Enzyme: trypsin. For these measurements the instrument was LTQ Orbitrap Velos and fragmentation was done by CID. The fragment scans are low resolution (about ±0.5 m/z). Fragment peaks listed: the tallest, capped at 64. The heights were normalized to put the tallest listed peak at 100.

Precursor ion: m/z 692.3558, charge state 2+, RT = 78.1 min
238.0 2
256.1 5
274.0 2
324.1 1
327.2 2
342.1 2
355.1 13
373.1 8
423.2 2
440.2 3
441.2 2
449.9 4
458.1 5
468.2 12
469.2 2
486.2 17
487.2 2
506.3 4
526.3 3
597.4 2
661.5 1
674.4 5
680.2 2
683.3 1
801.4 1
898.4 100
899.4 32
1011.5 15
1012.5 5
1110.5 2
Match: DGTVIPFQGFFR
Certainty: secure, 99%
Modified residues: none
Formula: C66H94N16O17
Precursor error: -0.9 ppm
Share of listed intensity explained: 90%
Neutral mass: 1382.697 Da
Residues the ladder does not order: D1-T3, P6-Q8, G9-R12
Explained peaks:
238.0 2 ?
256.1 5 b3-H2O
274.0 2 b3
324.1 1 ?
327.2 2 ?
342.1 2 ?
355.1 13 b4-H2O
373.1 8 b4
423.2 2 ?
440.2 3 ?
441.2 2 ?
449.9 4 y7++
458.1 5 a5
468.2 12 b5-H2O
469.2 2 ?
486.2 17 b5
487.2 2 b5 M+1
506.3 4 y8++
526.3 3 y4
597.4 2 y10-H2O++
661.5 1 ?
674.4 5 ?
680.2 2 ?
683.3 1 ?
801.4 1 ?
898.4 100 y7
899.4 32 y7 M+1
1011.5 15 y8
1012.5 5 y8 M+1
1110.5 2 y9